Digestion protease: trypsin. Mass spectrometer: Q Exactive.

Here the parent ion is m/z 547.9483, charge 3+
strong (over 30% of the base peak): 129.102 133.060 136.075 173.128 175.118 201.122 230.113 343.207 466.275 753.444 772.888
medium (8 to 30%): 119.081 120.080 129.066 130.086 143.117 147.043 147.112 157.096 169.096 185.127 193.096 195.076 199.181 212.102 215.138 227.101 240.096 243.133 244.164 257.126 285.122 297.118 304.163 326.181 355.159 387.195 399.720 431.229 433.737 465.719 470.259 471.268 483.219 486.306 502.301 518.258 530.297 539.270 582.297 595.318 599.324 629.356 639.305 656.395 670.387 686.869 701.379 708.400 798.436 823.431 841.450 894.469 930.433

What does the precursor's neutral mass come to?
1640.823 Da, the result of (m/z minus 1.00728) times 3.

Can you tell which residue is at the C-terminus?
Arginine (R).

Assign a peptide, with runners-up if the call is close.
* PGDDRFIEIQQPAR (prob. 0.99)

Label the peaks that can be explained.
* 175.118 = y1
* 343.207 = y3
* 471.268 = y4
* 599.324 = y5
* 841.450 = y7
* 629.356 = y10++
* 686.869 = y11++
* 772.888 = y13++
* 930.433 = b8
* 465.719 = b8++
* 326.181 = y3-NH3
* 582.297 = y5-NH3
* 823.431 = y7-H2O
* 120.080 = immonium F

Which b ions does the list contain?
b8.